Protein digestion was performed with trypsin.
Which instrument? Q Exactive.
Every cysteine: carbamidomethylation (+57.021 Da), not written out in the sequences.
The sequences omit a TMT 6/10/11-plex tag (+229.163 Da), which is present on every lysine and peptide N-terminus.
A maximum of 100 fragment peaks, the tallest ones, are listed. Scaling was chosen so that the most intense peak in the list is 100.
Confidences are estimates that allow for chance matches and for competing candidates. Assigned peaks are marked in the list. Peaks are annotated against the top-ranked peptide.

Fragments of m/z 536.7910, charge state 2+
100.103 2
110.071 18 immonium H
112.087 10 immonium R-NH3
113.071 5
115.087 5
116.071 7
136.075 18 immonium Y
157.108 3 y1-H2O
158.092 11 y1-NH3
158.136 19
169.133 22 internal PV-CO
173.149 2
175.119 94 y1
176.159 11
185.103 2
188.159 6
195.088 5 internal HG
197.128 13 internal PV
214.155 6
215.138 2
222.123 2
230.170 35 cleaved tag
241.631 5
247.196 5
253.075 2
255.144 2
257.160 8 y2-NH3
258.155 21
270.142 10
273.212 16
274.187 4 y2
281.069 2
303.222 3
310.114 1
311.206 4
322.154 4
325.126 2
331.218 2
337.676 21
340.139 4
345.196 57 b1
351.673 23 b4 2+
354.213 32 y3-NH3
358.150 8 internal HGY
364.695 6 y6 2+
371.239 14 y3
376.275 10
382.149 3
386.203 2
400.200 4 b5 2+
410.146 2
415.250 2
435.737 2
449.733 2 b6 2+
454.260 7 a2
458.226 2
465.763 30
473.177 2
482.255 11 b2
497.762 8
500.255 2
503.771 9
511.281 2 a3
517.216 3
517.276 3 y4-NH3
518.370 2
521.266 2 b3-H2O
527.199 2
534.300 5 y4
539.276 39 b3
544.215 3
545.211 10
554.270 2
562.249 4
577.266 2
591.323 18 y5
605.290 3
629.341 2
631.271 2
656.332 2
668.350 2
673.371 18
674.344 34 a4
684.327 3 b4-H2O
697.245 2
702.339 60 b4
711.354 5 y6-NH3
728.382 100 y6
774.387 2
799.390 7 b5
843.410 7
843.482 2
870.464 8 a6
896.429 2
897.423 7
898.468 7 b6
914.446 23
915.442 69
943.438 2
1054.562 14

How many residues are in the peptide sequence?
7 residues long.

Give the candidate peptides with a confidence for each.
  DHGYPVR 0.99